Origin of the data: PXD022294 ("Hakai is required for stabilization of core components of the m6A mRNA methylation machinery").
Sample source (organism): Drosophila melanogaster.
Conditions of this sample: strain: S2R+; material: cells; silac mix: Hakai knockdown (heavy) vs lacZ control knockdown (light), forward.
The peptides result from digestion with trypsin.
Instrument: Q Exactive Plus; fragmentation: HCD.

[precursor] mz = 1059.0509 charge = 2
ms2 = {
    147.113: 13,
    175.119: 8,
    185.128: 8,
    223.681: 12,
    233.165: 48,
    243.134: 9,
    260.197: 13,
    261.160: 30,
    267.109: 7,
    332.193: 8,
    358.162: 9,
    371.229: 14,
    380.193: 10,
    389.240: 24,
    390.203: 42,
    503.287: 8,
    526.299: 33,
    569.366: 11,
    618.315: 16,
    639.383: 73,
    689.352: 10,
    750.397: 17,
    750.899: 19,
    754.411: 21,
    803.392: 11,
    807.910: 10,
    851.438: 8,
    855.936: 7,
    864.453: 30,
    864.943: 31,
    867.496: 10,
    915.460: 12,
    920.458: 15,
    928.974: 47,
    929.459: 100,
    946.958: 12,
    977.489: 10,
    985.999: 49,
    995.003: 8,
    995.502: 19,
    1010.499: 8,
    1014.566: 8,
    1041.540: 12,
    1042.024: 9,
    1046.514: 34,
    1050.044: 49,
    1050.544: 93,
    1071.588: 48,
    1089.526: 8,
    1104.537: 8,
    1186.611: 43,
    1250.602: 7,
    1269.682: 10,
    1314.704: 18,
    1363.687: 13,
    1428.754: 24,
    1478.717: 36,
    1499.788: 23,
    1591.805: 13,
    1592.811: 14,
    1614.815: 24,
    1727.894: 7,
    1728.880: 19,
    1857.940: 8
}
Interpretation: FIELDANKDGFIDLHELK (secure, 99%)
Modifications: none
Monoisotopic mass: 2116.0841 Da
Mass error: +1.5 ppm
Backbone bonds with an ion: 16 of 17
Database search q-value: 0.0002
Taxon: Drosophila melanogaster
Precursor neutral mass: 2116.087 Da
Order not shown by the fragments: F1-I2
Peak annotations: 147.113 -> y1; 233.165 -> a2; 243.134 -> IE internal; 260.197 -> y2; 261.160 -> b2; 267.109 -> HE internal; 358.162 -> ELD internal; 371.229 -> y3-H2O; 380.193 -> LHE internal; 389.240 -> y3; 390.203 -> b3; 503.287 -> b4; 526.299 -> y4; 618.315 -> b5; 639.383 -> y5; 689.352 -> b6; 750.397 -> y13(2+); 750.899 -> y13(2+) isotope; 754.411 -> y6; 803.392 -> b7; 807.910 -> y14(2+); 855.936 -> b15-H2O(2+); 864.453 -> y15(2+); 867.496 -> y7; 920.458 -> b16-H2O(2+); 928.974 -> y16(2+); 929.459 -> b16(2+); 977.489 -> b17-NH3(2+); 985.999 -> b17(2+); 1014.566 -> y8; 1046.514 -> b9; 1050.044 -> parent-H2O(2+); 1050.544 -> parent-NH3(2+); 1071.588 -> y9; 1186.611 -> y10; 1250.602 -> b11; 1314.704 -> y11; 1363.687 -> b12; 1428.754 -> y12; 1478.717 -> b13; 1499.788 -> y13; 1591.805 -> b14; 1592.811 -> b14 isotope; 1614.815 -> y14; 1727.894 -> y15